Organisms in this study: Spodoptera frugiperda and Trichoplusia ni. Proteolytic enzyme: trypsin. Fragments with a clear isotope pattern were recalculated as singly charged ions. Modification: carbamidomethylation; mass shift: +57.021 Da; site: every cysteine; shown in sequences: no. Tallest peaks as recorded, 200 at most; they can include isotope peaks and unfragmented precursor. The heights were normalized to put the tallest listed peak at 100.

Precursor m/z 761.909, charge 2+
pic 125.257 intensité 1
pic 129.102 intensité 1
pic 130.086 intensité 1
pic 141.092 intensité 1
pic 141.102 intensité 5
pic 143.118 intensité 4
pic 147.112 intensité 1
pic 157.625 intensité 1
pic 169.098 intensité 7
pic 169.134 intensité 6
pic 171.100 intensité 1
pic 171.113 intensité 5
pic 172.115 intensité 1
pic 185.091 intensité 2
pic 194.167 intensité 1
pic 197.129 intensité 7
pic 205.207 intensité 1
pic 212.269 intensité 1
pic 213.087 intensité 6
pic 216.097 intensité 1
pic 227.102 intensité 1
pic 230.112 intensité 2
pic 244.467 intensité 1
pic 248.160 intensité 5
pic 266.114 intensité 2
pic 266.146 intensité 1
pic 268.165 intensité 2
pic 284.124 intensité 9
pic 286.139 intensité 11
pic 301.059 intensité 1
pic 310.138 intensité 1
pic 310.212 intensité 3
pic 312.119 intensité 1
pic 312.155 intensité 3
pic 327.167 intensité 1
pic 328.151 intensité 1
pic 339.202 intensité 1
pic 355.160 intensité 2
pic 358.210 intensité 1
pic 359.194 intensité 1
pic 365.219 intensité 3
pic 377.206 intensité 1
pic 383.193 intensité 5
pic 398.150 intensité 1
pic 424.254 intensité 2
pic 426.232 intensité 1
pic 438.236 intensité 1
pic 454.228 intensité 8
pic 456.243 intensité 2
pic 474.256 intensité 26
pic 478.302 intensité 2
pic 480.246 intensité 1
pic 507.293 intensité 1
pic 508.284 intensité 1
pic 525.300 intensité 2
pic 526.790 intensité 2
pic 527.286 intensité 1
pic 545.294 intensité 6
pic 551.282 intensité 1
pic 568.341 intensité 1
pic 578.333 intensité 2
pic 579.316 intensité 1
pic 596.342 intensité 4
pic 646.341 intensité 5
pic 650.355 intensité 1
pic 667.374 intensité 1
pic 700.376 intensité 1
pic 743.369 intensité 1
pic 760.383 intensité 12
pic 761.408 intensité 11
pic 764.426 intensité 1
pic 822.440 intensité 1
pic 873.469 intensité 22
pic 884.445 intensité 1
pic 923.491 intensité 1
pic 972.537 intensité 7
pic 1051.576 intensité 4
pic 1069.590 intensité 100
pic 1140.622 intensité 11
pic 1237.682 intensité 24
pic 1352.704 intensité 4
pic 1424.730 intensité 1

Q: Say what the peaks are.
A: 147.112 y1, 248.160 y2, 377.206 y3, 474.256 y4, 545.294 y5, 646.341 y6, 873.469 y8, 972.537 y9, 1069.590 y10, 1140.622 y11, 1237.682 y12, 1352.704 y13, 171.113 b2, 286.139 b3, 383.193 b4, 454.228 b5, 551.282 b6, 650.355 b7, 129.102 y1-H2O, 130.086 y1-NH3, 359.194 y3-H2O, 456.243 y4-H2O, 1051.576 y10-H2O, 526.790 y10-NH3²⁺, 143.118 a2, 426.232 a5, 141.102 internal PA-CO, 169.098 internal PA, 169.134 internal PV-CO, 185.091 internal DP-CO, 197.129 internal PV, 213.087 internal DP, 216.097 internal NT, 227.102 internal PE, 268.165 internal APV, 284.124 internal ADP, 310.138 internal PET-H2O, 310.212 internal PVI, 328.151 internal PET, 355.160 internal ADPA, 365.219 internal PAPV, 424.254 internal PVIN, 478.302 internal PAPVI, 525.300 internal PVINT, 596.342 internal PVINTA, 172.115 b2 isotope

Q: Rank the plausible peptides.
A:
* VADPAPVINTAPETK [0.99]

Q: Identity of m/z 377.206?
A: The ion observed at m/z 377.206 is y3. It represents the last 3 residues (ETK), charge 1+.

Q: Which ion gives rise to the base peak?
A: Assignment for m/z 1069.590: y10, i.e. the last 10 residues (PVINTAPETK), charge 1+.